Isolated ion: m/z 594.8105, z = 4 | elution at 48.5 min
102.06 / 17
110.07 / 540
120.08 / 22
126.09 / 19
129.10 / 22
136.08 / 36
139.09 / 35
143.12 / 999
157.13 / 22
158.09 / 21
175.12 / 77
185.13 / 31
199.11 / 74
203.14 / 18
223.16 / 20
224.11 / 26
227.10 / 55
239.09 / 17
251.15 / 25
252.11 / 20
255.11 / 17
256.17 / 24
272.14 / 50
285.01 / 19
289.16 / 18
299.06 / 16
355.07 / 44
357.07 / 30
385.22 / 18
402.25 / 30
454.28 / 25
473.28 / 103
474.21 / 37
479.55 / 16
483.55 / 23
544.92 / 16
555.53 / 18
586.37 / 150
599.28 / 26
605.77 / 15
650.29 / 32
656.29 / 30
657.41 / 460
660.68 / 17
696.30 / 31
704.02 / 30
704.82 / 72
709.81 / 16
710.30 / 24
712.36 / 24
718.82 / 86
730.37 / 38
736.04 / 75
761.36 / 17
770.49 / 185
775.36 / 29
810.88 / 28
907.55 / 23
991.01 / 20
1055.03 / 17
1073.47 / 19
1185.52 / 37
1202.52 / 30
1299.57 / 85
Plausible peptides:
1) [Carbamidomethyl]-LPESERLPC[Carbamidomethyl]SENHLALALNR | likely
2) LPESERLPC[Carbamidomethyl]SE[Carbamidomethyl]NHLALALNR | unlikely
Neutral mass: 2375.213 Da
Peaks accounted for, assuming the first:
175.12	y1 +R
289.16	y2 +N
402.25	y3 +L
473.28	y4 +A
586.37	y5 +L
657.41	y6 +A
770.49	y7 +L
907.55	y8 +H
454.28	y8 2+
660.68	y17 3+
1055.03	y18 2+ +E
736.04	y19 3+ +P
158.09	y1-NH3
272.14	y2-NH3
385.22	y3-NH3
143.12	a1
157.13	int LA-CO
185.13	int LA
199.11	int PE-CO
223.16	int HL-CO
224.11	int NH-CO
227.10	int PE
251.15	int HL
252.11	int NH
256.17	int ALA
599.28	int PESER
712.36	int PESERL
102.06	imm E
110.07	imm H

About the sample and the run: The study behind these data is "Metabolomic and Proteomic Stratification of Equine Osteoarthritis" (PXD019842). Taxon: Equus caballus. Recorded for this sample: material: synovial fluid; extract: ProteoMiner depleted. Protein cleavage by trypsin. Note that the instrument was Q Exactive.